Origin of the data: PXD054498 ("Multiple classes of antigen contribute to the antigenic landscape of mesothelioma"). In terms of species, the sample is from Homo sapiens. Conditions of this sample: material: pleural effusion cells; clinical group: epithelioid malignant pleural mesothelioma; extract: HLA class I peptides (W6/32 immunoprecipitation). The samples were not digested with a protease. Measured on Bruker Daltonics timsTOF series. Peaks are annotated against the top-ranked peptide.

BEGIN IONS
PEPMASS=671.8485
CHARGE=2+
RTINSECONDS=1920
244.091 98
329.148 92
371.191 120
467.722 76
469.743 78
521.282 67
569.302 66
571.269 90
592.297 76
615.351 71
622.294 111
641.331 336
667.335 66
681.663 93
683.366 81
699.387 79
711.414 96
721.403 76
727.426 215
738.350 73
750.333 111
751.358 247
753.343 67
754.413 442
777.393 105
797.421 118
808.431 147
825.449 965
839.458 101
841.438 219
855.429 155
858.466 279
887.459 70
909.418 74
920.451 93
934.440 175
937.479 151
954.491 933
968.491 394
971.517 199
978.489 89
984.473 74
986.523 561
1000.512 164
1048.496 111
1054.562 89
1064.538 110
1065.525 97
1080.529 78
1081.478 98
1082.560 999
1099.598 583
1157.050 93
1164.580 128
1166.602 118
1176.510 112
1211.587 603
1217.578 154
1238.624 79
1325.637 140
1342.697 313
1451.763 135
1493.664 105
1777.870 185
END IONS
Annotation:
858.466	y(7)
986.523	y(8)
1099.598	y(9)
244.091	b(2)
641.331	b(5)
754.413	b(6)
825.449	b(7)
954.491	b(8)
1082.560	b(9)
1211.587	b(10)
371.191	y(3)-18
571.269	y(5)-18
841.438	y(7)-17
808.431	b(7)-17
1064.538	b(9)-18
1065.525	b(9)-17
1054.562	a(9)
1342.697	p
329.148	AEQ internal
Top candidate: NEIQRIAEQEL - confident, 99%
Mods: none | Formula: C56H95N17O21 | Backbone bonds with an ion: 9 of 10 | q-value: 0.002 | Source protein: Epithelial-stromal interaction protein 1 (EPSTI1, Q96J88) | Taxon: Homo sapiens | Observed mass: 1341.682 Da | Residues whose order the peaks leave open: N1-E2